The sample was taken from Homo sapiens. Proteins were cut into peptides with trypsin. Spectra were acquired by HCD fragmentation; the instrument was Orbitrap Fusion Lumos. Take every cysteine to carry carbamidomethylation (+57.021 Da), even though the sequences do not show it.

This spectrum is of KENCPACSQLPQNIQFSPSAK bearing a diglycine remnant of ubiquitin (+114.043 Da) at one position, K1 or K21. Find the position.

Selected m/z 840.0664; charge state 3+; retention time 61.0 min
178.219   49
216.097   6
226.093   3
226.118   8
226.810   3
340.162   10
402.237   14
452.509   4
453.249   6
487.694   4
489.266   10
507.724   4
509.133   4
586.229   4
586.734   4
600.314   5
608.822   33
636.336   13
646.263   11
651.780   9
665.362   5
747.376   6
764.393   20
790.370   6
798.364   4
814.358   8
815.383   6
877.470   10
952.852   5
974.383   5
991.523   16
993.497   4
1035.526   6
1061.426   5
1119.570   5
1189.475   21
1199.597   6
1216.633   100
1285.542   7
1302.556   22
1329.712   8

The site is K1, that is, K(+114.04)ENCPACSQLPQNIQFSPSAK. When tested against y11^2 at 608.822, y11 at 1216.633 and b10 at 1302.556, the placement at K1 holds and the placement at K21 does not.

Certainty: 0.99
Matched peaks: int. SQ 216.097, int. PQ 226.118, int. PQN 340.162, y4 402.237, int. LPQN 453.249, b7^2 487.694, y5 489.266, b9-H2O^2 586.229, b9-NH3^2 586.734, y11-NH3^2 600.314, y11^2 608.822, y6 636.336, b4 646.263, b10^2 651.780, y12^2 665.362, y7-NH3 747.376, y7 764.393, b6 814.358, y8 877.470, b7 974.383, y9 991.523, b8 1061.426, y10 1119.570, b9 1189.475, y11-NH3 1199.597, y11 1216.633, b10-NH3 1285.542, b10 1302.556, y12 1329.712